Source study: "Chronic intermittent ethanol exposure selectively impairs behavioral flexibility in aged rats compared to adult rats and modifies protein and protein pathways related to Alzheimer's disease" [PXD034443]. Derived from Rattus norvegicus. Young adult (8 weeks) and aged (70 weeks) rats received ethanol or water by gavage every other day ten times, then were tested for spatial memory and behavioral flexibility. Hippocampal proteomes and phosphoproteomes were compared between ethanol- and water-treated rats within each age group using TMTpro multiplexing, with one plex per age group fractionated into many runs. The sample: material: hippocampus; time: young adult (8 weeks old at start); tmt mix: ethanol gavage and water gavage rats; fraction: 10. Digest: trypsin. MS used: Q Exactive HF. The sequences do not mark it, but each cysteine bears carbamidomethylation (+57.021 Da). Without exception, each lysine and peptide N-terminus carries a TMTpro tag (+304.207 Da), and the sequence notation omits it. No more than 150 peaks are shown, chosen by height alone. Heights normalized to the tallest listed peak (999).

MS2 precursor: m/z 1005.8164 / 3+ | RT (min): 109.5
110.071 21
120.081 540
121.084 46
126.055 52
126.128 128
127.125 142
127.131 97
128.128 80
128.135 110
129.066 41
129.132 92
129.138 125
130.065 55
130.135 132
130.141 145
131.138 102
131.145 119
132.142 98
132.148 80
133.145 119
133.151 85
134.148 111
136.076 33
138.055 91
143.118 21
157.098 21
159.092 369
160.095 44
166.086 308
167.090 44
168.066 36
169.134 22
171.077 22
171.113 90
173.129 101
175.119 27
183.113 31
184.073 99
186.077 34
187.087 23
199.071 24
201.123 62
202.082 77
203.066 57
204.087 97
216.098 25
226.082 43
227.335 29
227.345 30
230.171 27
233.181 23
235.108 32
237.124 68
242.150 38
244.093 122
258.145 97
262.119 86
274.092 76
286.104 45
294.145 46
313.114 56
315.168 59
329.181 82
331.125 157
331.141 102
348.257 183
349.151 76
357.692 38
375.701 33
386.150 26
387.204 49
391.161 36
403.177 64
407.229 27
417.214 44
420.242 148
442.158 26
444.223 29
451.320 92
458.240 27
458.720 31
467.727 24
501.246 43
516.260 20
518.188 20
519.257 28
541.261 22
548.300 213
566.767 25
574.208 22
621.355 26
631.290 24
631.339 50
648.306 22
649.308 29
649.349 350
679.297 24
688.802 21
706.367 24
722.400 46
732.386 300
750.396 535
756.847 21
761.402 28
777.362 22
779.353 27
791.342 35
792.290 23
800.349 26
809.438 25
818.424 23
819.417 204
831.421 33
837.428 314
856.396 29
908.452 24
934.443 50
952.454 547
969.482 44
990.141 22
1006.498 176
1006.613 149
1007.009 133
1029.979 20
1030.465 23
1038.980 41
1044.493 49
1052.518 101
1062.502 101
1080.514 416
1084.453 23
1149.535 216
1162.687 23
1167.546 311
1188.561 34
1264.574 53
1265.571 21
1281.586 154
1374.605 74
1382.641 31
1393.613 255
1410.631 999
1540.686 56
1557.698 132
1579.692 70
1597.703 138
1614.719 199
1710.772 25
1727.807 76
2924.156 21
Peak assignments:
  166.086 y1 +F
  237.124 y2 +A
  294.145 y3 +G
  407.229 y4 +L
  420.242 b1 +D
  548.300 b2 +Q
  649.349 b3 +T
  750.396 b4 +T
  837.428 b5 +S
  952.454 b6 +D
  1080.514 b7 +Q
  1167.546 b8 +S
  1281.586 b9 +N
  1410.631 b10 +E
  1557.698 b11 +F
  1614.719 b12 +G
  1727.807 b13 +I
  631.339 b3-18
  732.386 b4-18
  819.417 b5-18
  934.443 b6-18
  1062.502 b7-18
  1149.535 b8-18
  1393.613 b10-17
  1540.686 b11-17
  1597.703 b12-17
  1710.772 b13-17
  621.355 a3
  722.400 a4
  809.438 a5
  1052.518 a7
  1382.641 a10
  129.066 int(GA)
  143.118 int(GI-28)
  171.113 int(GI)
  173.129 int(SL-28)
  183.113 int(SL-18)
  184.073 int(SN-18)
  201.123 int(SL)
  202.082 int(SN)
  203.066 int(SD)
  216.098 int(QS)
  235.108 int(FS)
  242.150 int(LGA)
  244.093 int(DQ)
  258.145 int(SLG)
  262.119 int(FN)
  313.114 int(SDQ-18)
  315.168 int(NSL)
  329.181 int(SLGA)
  331.125 int(SDQ)
  331.141 int(FNS-18)
  349.151 int(FNS)
  387.204 int(SLW)
  391.161 int(NEF)
  501.246 int(NSLW)
  120.081 Imm-F
  159.092 Imm-W
  126.128 reporter
  127.125 reporter
  127.131 reporter
  128.128 reporter
  128.135 reporter
  129.132 reporter
  129.138 reporter
  130.135 reporter
  130.141 reporter
  131.138 reporter
  131.145 reporter
  132.142 reporter
  132.148 reporter
  133.145 reporter
  133.151 reporter
  134.148 reporter
  121.084 Imm-F isotope
  160.095 Imm-W isotope
  167.090 y1 isotope
Match: DQTTSDQSNEFGIFNSLWFSLGAF
Probability: 99%
PTMs: only the fixed ones
Chemical formula: C131[13C]7H196N30[15N]2O44
Mass error: +0.5 ppm
Explained intensity: 78%
Bonds covered: 17 of 23
Protein: Glutamate receptor 1 (Gria1, P19490)
Specificity: one end was not made by the enzyme
Stretches of unproven order: F14-S20